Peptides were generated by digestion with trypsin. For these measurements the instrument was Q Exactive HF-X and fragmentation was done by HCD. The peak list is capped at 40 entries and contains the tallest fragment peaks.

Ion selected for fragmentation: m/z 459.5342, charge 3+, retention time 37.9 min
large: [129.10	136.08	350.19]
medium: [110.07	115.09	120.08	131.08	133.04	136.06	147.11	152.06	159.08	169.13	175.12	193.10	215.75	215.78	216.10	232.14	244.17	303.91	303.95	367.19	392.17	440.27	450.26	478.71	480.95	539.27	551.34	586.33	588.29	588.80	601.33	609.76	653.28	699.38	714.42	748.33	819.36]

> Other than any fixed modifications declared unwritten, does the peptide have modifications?
Yes, as follows: carbamidomethylation on C7 and carbamidomethylation on C10.

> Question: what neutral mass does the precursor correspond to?
It is 1375.581 Da, since (m/z − 1.00728) × 3 gives that value.

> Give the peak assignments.
y1 +R (175.12) | y2 +G (232.14) | y3 +C(+57.02) (392.17) | y5 +PV (588.29) | y6 +C(+57.02) (748.33) | y7 +A (819.36) | y8++ +H (478.71) | y10++ +FD (609.76) | y11++ +S (653.28) | b2 +AS (159.08) | a2 (131.08) | H immonium (110.07) | F immonium (120.08) | C(cam) immonium (133.04)

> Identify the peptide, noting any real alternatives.
ASFDHAC(+57.02)PVC(+57.02)GR
ID confidence: 0.99

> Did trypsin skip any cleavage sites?
No, none.

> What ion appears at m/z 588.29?
m/z 588.29 = y5; the last 5 residues (PVCGR), charge 1+.